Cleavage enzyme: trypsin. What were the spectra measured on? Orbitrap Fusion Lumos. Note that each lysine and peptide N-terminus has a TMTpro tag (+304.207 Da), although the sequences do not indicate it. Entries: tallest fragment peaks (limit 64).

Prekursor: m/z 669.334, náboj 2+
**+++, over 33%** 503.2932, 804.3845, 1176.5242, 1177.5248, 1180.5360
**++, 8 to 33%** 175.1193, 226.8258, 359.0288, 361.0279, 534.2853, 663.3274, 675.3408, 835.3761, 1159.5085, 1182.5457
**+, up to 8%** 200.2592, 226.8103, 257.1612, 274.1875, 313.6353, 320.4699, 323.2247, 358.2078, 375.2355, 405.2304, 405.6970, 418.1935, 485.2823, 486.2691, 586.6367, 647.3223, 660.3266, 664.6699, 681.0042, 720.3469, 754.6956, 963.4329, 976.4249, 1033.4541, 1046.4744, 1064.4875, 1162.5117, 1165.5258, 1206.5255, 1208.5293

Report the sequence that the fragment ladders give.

Given a precursor m/z of 669.334 and a charge of 2+, the neutral mass equals 1336.653 Da.

Stepping through the y ions from the C-terminus, beginning from water plus a proton (19.018):
y1 175.1193: +156.1015 = R
y2 274.1875: +99.0682 = V
y3 375.2355: +101.0480 = T
y4 503.2932: +128.0577 = Q
y6 675.3408: +172.0476 = a gap that could be D + G
y7 804.3845: +129.0437 = E
y9 976.4249: +172.0404 = a gap that could be D + G
From the last y ion to the intact peptide (MH+): 361.24 = G with the terminal +304.21

b ions: N-terminus first, starting mass one proton (1.007):
b 534.2853: +533.2780 = a gap that could be D + N, after taking off the terminal +304.21
b 663.3274: +129.0421 = E
b 720.3469: +57.0195 = G
b 835.3761: +115.0292 = D
b 963.4329: +128.0568 = Q
b 1064.4875: +101.0546 = T
From the last b ion to the whole peptide (MH+, less water): 255.16 = a gap that could be R + V

These singly charged ions give only part of the sequence: G{172.0404}EGDQTVR.

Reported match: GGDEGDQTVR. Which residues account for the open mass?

172.0404 Da is GD, whose residues add up to 172.048.
The peptide's calculated mass is 1336.654 Da.

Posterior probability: 99%
Fragment ions: 175.1193 -> y1, 257.1612 -> y2-NH3, 274.1875 -> y2, 358.2078 -> y3-NH3, 375.2355 -> y3, 485.2823 -> y4-H2O, 486.2691 -> y4-NH3, 503.2932 -> y4, 534.2853 -> b3, 660.3266 -> p-H2O++, 663.3274 -> b4, 675.3408 -> y6, 720.3469 -> b5, 804.3845 -> y7, 835.3761 -> b6, 963.4329 -> b7, 976.4249 -> y9, 1046.4744 -> b8-H2O, 1064.4875 -> b8